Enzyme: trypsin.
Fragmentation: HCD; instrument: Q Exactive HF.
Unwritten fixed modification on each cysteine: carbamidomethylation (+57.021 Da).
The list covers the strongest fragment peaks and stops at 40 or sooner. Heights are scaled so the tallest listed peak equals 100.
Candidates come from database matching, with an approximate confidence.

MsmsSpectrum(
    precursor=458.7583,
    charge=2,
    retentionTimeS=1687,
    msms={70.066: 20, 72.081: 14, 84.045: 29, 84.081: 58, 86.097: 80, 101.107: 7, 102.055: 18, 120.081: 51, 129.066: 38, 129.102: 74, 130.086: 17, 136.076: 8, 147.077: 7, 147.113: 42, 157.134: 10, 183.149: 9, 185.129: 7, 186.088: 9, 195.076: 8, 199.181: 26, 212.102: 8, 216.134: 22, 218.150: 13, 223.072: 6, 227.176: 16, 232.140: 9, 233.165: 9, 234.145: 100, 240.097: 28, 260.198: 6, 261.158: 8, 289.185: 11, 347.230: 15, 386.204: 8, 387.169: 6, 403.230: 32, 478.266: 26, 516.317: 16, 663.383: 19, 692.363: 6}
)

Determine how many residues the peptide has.
It has 9 residues.

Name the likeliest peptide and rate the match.
EAGKLEAAK, very strong

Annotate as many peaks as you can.
86.097 imm(L/I)
129.102 y1-H2O
84.081 imm(K-NH3)
147.113 y1
84.045 imm(E-H2O)
240.097 b3-H2O
102.055 a1
130.086 y1-NH3
218.150 y2
289.185 y3
386.204 b4
101.107 imm(K)

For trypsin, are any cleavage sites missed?
The chain stayed uncut after K4, which makes 1.